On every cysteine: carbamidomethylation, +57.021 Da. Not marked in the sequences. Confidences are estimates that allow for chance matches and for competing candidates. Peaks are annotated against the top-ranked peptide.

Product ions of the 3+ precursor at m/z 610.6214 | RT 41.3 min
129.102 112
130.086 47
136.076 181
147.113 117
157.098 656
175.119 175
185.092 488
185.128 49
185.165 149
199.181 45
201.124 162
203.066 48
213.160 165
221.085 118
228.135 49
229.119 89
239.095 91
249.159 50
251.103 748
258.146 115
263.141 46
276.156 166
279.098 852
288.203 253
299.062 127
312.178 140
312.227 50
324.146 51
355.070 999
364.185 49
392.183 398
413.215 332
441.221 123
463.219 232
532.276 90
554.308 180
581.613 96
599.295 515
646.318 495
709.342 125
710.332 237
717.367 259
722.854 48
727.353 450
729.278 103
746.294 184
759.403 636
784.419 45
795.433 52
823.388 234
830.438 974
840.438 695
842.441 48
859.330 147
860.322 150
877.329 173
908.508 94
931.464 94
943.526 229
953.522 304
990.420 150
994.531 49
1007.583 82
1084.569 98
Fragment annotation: y1 +K (147.113), y2 +E (276.156), y3 +H (413.215), y4 +W (599.295), y5 +Q (727.353), y5^2 (364.185), y6 +L (840.438), y7 +L (953.522), y8 +M (1084.569), y14^2 (823.388), y15^3 +P (581.613), b2 +SP (185.092), b8 (746.294), b9 +M (877.329), b10 +L (990.420), y1-H2O (129.102), y1-NH3 (130.086), y2-H2O (258.146), y5-H2O (709.342), y5-NH3 (710.332), b9-H2O (859.330), a2 (157.098)
Leading candidate: SPSDNSSAMLLQWHEK
How sure: 99%
Formula: C78H120N22O27S; Mass error: +0.5 ppm; Cleavages seen: 10 of 15; Protein: Actin-related protein 2/3 complex subunit 5 (ARPC5, O15511); Residues the ladder does not order: S3-A8

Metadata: Source organism: Homo sapiens. Precursors were fragmented using HCD.